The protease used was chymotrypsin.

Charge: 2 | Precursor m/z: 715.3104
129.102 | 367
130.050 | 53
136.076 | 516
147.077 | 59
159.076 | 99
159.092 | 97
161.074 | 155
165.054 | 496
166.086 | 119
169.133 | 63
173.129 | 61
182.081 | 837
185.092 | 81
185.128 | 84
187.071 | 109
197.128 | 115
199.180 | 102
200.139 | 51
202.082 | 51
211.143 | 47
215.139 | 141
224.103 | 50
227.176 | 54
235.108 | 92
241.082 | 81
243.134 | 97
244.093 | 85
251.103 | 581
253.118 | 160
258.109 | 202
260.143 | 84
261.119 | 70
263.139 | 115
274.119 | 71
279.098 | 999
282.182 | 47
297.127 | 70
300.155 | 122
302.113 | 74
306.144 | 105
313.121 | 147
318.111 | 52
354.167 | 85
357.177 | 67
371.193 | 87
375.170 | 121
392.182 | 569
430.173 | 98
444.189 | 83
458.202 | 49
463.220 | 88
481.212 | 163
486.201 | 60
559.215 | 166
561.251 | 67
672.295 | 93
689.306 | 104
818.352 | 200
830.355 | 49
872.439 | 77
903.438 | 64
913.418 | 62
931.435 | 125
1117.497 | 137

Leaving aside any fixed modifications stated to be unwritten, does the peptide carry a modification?
No, there is none to report.

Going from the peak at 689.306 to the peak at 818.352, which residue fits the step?
Taking the difference yields 129.046, in agreement with glutamate (E), residue mass 129.043.

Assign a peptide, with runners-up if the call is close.
MKDWQEIEGMY, high, 99%

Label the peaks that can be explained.
imm(Y) at 136.076, imm(W) at 159.092, y1 at 182.081, b2 at 260.143, internal IEG at 300.155, y2 at 313.121, internal EGM at 318.111, internal QEI at 371.193, b3 at 375.170, internal DWQ at 430.173, internal WQE at 444.189, internal DWQE at 559.215, b4 at 561.251, b5 at 689.306, b6 at 818.352, a7 at 903.438, b7-H2O at 913.418, b7 at 931.435, b9 at 1117.497

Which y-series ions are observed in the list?
y1 and y2.

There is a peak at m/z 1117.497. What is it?
The peak at m/z 1117.497 is b9: the first 9 residues (MKDWQEIEG), charge 1+.